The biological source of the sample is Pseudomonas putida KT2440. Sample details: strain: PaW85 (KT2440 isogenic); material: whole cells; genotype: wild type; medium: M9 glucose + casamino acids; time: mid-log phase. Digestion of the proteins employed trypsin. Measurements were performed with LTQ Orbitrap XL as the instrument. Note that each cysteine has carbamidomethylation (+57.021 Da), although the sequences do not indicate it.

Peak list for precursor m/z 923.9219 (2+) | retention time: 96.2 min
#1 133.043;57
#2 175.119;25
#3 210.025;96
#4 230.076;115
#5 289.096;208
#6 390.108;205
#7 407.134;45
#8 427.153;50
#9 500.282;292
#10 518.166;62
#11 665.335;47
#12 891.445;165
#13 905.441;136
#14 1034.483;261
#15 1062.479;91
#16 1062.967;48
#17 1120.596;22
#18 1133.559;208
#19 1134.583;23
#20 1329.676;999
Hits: {"NDCQPVVEQNYPEVR": "almost certain, 99%"}
Mods: only the fixed ones | Formula: C77H119N23O28S | Theoretical neutral mass: 1845.8316 Da | Bonds covered: 8 of 14 | From protein: 4-diphosphocytidyl-2-C-methyl-D-erythritol kinase (ispE, Q88PX5) | Taxon: Pseudomonas putida | Measured neutral mass: 1845.829 Da | Residues whose order the peaks leave open: N1-D2, P5-V6, Q9-Y11, P12-V14
Annotated peaks: 175.119 = y1, 500.282 = y4, 905.441 = y7, 1034.483 = y8, 1133.559 = y9, 1329.676 = y11, 665.335 = y11 2+, 230.076 = b2, 390.108 = b3, 518.166 = b4, 289.096 = internal-CQ, 133.043 = immonium C(cam)